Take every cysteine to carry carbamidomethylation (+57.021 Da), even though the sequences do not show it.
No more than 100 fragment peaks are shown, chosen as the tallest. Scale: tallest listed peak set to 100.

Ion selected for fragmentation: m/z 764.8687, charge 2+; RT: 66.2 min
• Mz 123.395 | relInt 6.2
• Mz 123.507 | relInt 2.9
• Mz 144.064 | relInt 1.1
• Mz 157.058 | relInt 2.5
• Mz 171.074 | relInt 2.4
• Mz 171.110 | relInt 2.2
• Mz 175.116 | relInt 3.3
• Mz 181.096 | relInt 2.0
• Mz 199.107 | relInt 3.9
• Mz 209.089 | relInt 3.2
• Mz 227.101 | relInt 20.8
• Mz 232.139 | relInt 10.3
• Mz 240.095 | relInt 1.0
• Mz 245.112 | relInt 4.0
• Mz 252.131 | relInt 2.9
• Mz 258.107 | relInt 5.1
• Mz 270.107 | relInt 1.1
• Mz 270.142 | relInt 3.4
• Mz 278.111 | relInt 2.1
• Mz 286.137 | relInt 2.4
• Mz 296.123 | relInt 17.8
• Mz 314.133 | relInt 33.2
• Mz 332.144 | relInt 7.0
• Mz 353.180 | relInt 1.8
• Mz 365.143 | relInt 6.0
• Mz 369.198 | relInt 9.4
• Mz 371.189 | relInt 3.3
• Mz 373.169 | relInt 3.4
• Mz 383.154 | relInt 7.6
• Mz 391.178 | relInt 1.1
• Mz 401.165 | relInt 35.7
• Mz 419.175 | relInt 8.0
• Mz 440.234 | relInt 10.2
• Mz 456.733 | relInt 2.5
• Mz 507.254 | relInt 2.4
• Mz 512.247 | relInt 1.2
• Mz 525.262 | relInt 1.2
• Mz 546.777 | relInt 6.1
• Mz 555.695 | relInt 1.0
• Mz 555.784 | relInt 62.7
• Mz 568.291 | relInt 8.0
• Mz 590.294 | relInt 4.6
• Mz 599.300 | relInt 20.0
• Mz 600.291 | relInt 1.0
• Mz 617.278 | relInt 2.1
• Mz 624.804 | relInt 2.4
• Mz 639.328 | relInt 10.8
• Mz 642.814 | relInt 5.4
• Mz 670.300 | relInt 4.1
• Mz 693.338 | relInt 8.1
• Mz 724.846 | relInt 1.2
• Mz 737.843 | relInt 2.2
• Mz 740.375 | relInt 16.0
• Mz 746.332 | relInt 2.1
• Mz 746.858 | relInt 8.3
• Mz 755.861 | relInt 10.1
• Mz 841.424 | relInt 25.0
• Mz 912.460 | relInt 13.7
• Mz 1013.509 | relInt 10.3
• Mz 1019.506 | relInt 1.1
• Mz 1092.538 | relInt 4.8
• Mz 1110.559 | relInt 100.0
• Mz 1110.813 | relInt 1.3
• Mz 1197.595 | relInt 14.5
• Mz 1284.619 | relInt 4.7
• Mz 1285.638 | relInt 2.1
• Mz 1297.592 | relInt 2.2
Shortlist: {"[Acetyl]-TTSSPTATTAQAHGR": 0.99}
PTMs: acetylation on the N-terminus
Formula: C61H101N21O25
Theoretical neutral mass: 1527.7277 Da
Precursor mass error: -3.2 ppm
Share of listed intensity explained: 85%
Backbone bonds with an ion: 14 of 14
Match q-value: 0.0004
Residues the ladder does not order: none
Labelled peaks: 144.064 -> b(1), 175.116 -> y(1), 181.096 -> internal PT-H2O, 199.107 -> internal PT, 227.101 -> b(2)-H2O, 232.139 -> y(2), 245.112 -> b(2), 252.131 -> internal PTA-H2O, 270.142 -> internal PTA, 286.137 -> internal SPT, 314.133 -> b(3)-H2O, 332.144 -> b(3), 369.198 -> y(3), 371.189 -> internal PTAT, 373.169 -> internal TSSP, 391.178 -> a(4), 401.165 -> b(4)-H2O, 419.175 -> b(4), 440.234 -> y(4), 456.733 -> y(9)^2+, 507.254 -> y(10)^2+, 546.777 -> y(11)-H2O^2+, 555.784 -> y(11)^2+, 568.291 -> y(5), 590.294 -> y(12)-H2O^2+, 599.300 -> y(12)^2+, 617.278 -> b(6), 639.328 -> y(6), 642.814 -> y(13)^2+, 670.300 -> b(7)-H2O, 693.338 -> y(14)^2+, 740.375 -> y(7), 755.861 -> prec-H2O^2+, 841.424 -> y(8), 912.460 -> y(9), 1013.509 -> y(10), 1092.538 -> y(11)-H2O, 1110.559 -> y(11), 1197.595 -> y(12), 1284.619 -> y(13), 1297.592 -> b(13)

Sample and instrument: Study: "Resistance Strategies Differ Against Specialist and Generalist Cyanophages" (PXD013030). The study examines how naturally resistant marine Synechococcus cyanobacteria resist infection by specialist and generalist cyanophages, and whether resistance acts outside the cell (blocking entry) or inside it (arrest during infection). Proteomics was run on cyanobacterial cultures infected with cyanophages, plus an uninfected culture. The digesting enzyme was trypsin. How were the spectra acquired? On Q Exactive, using HCD.